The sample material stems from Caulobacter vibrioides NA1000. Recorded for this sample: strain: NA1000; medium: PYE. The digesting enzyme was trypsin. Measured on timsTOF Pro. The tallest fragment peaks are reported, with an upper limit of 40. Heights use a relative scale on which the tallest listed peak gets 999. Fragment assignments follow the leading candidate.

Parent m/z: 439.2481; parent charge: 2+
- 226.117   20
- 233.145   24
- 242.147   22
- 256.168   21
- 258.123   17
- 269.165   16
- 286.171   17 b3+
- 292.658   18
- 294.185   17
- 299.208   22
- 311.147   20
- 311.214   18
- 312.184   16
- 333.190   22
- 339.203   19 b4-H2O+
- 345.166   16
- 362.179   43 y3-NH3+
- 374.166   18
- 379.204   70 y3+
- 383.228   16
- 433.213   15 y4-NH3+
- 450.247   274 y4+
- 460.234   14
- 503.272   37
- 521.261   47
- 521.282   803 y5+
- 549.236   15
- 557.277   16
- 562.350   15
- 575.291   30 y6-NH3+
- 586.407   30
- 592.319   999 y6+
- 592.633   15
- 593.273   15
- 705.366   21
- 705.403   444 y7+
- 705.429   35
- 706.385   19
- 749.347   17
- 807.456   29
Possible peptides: {"ATLAAAFGR": "99%"}
Formula: C39H64N12O11
Theoretical neutral mass: 876.4818 Da
Precursor mass error: -0.1 ppm
Matched intensity: 81%
Cleavages seen: 5 of 8
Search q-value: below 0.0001
Precursor neutral mass: 876.482 Da
Residues the ladder does not order: A1-T2, F7-R9